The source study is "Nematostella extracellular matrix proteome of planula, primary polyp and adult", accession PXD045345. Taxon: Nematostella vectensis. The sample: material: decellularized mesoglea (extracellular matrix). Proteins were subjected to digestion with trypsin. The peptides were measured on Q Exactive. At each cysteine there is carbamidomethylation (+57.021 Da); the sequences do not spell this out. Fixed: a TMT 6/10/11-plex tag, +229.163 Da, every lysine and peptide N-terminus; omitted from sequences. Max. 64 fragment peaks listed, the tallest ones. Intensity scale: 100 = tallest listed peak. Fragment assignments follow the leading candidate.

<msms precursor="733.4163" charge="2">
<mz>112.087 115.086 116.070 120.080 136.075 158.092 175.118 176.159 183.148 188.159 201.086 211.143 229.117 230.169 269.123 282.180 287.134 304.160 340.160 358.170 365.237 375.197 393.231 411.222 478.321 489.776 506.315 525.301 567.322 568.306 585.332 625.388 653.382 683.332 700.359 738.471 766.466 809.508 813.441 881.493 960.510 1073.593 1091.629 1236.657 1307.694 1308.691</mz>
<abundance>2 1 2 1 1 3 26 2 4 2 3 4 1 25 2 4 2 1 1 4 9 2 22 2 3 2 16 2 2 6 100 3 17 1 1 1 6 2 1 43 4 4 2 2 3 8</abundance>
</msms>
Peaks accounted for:
y1 175.12
y2 304.16
y3 375.20
y5 585.33
y6 700.36
y7 813.44
y8 960.51
y9 1073.59
b1 393.23
b2 506.32
b3 653.38
b4 766.47
b5 881.49
b7 1091.63
y1-NH3 158.09
y2-NH3 287.13
y3-NH3 358.17
y5-H2O 567.32
y5-NH3 568.31
y6-NH3 683.33
a1 365.24
a2 478.32
a3 625.39
a4 738.47
int(PL-CO) 183.15
int(AE) 201.09
int(PL) 211.14
int(ID) 229.12
int(PLA) 282.18
int(PLAE) 411.22
Imm-R-NH3 112.09
Imm-F 120.08
Imm-Y 136.08
intact tag 230.17
Assignment: YLFIDPLAER
Posterior probability: 0.99
Mods: only the fixed ones | Calculated mass: 1464.8180 Da | Cleavages seen: 8 of 9 | Neutral mass: 1464.818 Da | Residues whose order the peaks leave open: P6-L7